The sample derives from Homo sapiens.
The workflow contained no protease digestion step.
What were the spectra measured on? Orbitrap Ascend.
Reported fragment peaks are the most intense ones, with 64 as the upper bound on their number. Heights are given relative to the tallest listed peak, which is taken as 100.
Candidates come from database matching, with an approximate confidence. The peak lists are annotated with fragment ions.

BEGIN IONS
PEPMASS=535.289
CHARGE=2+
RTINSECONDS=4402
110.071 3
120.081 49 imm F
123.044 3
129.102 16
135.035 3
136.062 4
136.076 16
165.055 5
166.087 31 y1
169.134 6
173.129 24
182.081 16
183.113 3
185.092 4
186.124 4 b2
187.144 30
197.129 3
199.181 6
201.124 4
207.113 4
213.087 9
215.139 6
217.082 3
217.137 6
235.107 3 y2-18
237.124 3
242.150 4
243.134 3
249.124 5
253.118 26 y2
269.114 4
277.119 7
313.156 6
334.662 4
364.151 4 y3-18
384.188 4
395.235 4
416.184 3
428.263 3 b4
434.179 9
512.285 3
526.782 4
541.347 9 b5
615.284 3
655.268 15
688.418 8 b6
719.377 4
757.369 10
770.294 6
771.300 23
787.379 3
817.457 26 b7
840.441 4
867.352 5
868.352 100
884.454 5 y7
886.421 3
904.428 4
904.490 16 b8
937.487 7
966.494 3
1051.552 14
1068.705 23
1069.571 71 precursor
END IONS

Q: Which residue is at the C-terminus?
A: Phenylalanine (F)

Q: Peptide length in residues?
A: It contains 9 residues.

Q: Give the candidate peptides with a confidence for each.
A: GKKNIFESF - firm

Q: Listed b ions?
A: b2, b4, b5, b6, b7 and b8.

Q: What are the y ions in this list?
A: y1, y2 and y7.

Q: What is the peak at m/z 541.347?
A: mz=541.347; ion=b5; description=the first 5 residues (GKKNI), charge 1+

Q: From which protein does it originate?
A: Ubiquitin carboxyl-terminal hydrolase 7 (USP7, Q93009), residues 356 to 364.